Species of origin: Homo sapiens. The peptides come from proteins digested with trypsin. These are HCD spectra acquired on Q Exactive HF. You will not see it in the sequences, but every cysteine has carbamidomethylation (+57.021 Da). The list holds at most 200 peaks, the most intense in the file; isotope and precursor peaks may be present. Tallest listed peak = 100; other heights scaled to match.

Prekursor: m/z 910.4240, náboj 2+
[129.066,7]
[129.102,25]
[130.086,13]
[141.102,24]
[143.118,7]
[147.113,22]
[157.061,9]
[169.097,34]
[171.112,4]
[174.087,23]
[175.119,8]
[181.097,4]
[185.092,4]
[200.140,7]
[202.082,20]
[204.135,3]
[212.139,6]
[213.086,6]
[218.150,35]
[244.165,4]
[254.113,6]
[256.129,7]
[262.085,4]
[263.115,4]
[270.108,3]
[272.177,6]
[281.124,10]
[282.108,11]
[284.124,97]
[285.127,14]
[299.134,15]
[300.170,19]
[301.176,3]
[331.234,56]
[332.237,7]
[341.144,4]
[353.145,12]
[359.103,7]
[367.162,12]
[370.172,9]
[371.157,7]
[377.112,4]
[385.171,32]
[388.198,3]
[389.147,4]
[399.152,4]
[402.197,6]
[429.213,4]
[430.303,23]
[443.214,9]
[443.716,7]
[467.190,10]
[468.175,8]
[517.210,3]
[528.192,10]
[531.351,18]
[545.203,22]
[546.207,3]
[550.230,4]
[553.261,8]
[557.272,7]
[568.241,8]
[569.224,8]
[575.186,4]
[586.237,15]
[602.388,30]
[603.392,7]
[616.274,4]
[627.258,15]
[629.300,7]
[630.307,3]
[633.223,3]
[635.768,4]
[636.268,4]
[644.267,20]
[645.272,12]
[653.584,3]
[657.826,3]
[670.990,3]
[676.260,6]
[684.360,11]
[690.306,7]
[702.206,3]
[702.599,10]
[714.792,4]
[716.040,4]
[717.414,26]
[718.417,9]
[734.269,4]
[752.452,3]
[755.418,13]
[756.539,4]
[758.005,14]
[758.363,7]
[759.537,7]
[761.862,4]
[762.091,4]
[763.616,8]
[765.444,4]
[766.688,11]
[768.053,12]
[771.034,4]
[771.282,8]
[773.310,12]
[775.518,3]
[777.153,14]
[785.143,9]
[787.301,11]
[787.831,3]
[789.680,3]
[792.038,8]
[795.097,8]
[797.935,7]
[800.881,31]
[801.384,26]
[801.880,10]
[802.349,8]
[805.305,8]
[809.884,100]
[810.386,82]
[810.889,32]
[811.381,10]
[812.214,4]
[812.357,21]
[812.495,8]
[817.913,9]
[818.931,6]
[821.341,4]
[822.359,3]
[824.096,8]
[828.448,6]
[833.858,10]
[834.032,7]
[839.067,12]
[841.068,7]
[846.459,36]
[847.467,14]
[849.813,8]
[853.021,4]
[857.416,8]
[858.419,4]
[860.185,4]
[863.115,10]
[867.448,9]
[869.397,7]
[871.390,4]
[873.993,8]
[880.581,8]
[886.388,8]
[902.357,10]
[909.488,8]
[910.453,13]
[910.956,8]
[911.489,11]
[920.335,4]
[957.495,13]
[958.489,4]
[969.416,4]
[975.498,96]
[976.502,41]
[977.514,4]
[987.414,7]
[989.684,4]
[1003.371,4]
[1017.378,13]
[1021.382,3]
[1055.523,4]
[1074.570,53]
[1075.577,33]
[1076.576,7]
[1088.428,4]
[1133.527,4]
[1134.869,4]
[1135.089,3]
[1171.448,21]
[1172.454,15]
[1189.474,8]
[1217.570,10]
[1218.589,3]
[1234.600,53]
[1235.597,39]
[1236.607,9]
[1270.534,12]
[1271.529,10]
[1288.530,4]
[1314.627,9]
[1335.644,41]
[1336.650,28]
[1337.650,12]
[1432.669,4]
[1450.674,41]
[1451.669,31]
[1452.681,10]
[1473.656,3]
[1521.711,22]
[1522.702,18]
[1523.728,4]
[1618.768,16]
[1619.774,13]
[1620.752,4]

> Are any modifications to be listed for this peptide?
No reportable modification.

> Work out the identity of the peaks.
y1-H2O (129.10); y1-NH3 (130.09); internal PA-CO (141.10); y1 (147.11); internal PA (169.10); a2 (174.09); internal SP (185.09); y2-H2O (200.14); b2 (202.08); y2 (218.15); internal SPA (256.13); internal TC (262.09); b3-H2O (281.12); b3-NH3 (282.11); internal PAD (284.12); internal PAD iso1 (285.13); b3 (299.13); y3 (331.23); y3 iso1 (332.24); b4-NH3 (353.15); internal DTC-H2O (359.10); b4 (370.17); internal SPAD (371.16); internal DTC (377.11); internal PADT (385.17); internal CVE (389.15); y4 (430.30); b5-H2O (467.19); b5-NH3 (468.18); y5 (531.35); internal PADTC (545.20); internal PADTC iso1 (546.21); b6-H2O (568.24); b6-NH3 (569.22); y6 (602.39); y6 iso1 (603.39); internal PADTCV (644.27); internal PADTCV iso1 (645.27); y7 (717.41); y7 iso1 (718.42); y15-H2O++ (800.88); y15-H2O++ iso1 (801.38); y15-H2O++ iso2 (801.88); y15++ (809.88); y15++ iso1 (810.39); y15++ iso2 (810.89); y8-H2O (828.45); y8 (846.46); y8 iso1 (847.47); y9-H2O (957.50); y9 (975.50); y9 iso1 (976.50); y9 iso2 (977.51); y10 (1074.57); y10 iso1 (1075.58); y10 iso2 (1076.58); y11-NH3 (1217.57); y11 (1234.60); y11 iso1 (1235.60); y11 iso2 (1236.61); y12 (1335.64); y12 iso1 (1336.65); y12 iso2 (1337.65); y13-H2O (1432.67); y13 (1450.67); y13 iso1 (1451.67); y13 iso2 (1452.68); y14 (1521.71); y14 iso1 (1522.70); y15 (1618.77); y15 iso1 (1619.77)

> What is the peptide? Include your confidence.
NSPADTCVEEDATVLAK, probability 99%

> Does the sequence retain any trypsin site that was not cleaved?
No missed sites.

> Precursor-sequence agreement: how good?
m/z (calc) = 910.4226; error = +1.6 ppm.

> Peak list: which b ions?
b2, b3 and b4.